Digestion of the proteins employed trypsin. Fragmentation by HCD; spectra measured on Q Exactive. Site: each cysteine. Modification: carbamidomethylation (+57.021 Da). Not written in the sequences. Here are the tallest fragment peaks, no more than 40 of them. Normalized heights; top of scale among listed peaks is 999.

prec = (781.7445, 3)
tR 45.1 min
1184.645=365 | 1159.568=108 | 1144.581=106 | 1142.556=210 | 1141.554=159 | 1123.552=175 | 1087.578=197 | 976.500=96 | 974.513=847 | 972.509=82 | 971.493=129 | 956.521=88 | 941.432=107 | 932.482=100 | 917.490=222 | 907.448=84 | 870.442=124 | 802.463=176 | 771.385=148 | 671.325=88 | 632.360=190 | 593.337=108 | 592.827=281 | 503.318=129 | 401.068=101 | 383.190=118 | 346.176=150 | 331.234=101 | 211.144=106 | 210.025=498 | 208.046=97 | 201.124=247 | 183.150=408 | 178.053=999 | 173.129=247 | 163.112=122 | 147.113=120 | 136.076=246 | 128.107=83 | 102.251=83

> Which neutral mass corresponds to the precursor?
Neutral mass = 3 × (m/z − 1.00728) = 2342.212 Da.

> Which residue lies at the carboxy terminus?
Lysine (K)

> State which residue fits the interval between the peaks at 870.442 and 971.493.
The gap comes to 101.051. The residue that fits is threonine (T), residue mass 101.048.

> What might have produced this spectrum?
VTYINAHATSTPIGDGIEATAIK
Reliability: 99%

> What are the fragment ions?
imm(Y) at 136.076, y1 at 147.113, a2 at 173.129, int. PI-CO at 183.150, b2 at 201.124, int. PI at 211.144, y3 at 331.234, b3-H2O at 346.176, int. PIGD at 383.190, y5 at 503.318, y12++ at 592.827, y6 at 632.360, b15++ at 771.385, y8 at 802.463, b8 at 870.442, y9 at 917.490, b9 at 971.493, y10 at 974.513, b11-H2O at 1141.554, b11-NH3 at 1142.556, b11 at 1159.568, y12 at 1184.645

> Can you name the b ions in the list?
b2, b8, b9, b11 and b15.

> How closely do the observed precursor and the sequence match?
The computed m/z is 781.7445; the error is therefore -0.1 ppm.

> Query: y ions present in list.
y1, y3, y5, y6, y8, y9, y10 and y12.

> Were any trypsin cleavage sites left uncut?
Missed sites: 0.